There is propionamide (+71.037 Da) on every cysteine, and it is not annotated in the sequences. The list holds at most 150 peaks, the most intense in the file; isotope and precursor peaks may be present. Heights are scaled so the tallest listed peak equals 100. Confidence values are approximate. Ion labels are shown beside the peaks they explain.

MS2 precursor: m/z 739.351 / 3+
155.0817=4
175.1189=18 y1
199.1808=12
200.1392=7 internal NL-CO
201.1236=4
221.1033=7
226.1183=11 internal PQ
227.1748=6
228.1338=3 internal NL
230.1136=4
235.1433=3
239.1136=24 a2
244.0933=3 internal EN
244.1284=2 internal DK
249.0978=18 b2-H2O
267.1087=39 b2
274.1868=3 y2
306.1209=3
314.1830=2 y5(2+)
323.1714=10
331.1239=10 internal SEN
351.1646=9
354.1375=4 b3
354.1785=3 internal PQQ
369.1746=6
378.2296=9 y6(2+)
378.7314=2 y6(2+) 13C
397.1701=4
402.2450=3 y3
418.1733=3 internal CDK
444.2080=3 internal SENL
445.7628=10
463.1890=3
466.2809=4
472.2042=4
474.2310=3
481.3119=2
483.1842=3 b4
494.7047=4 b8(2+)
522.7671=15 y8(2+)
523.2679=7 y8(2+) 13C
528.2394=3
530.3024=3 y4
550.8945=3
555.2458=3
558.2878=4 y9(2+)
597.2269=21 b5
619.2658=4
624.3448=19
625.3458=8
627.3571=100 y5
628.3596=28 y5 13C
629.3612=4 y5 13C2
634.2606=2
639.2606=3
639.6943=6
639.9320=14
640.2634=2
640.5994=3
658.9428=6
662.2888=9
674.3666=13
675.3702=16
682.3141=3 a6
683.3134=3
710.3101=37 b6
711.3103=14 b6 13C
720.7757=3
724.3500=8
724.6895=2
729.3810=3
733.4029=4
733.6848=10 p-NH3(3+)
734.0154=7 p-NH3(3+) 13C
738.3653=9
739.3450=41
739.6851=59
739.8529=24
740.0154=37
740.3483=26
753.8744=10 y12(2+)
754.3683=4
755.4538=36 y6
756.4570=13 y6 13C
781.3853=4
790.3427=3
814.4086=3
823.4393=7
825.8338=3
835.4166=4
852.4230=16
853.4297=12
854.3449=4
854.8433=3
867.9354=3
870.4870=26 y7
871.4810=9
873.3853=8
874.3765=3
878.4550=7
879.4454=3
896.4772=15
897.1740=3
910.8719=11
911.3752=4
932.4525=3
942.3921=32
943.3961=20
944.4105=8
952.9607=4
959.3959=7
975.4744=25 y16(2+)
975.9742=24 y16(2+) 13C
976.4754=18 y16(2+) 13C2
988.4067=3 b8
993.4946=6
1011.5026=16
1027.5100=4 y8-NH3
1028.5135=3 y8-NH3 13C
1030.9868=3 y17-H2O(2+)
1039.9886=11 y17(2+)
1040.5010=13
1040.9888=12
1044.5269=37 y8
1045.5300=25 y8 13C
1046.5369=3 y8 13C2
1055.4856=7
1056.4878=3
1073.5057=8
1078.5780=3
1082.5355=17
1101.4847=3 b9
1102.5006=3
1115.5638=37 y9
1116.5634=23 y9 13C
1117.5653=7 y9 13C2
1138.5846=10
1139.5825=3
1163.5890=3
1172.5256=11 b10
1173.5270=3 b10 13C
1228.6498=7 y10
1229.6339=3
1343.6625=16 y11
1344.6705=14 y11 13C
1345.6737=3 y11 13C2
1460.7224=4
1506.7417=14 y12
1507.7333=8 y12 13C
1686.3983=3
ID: HESENLYS(+27.99)IACDKPQQVR
How sure: 0.90
Theoretical neutral mass: 2215.0328 Da; Explained intensity: 52%; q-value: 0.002; Protein: Collagen alpha-2(VI) chain (COL6A2, P12110); Residues: 767-784; Organism: Homo sapiens; Observed mass: 2215.031 Da

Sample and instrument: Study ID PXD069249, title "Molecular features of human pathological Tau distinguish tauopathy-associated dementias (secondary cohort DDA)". The biological source of the sample is Homo sapiens. Pathological Tau was isolated from post-mortem brain tissue of people with different tauopathies to find disease-specific molecular features. This subset compares progressive supranuclear palsy, corticobasal degeneration and Pick's disease in one brain region (Brodmann area 39). Experimental condition: material: brain tissue, Brodmann area 39; extract: sarkosyl-insoluble fraction; clinical group: progressive supranuclear palsy. Digestion: trypsin. For these measurements the instrument was Q Exactive HF and fragmentation was done by HCD.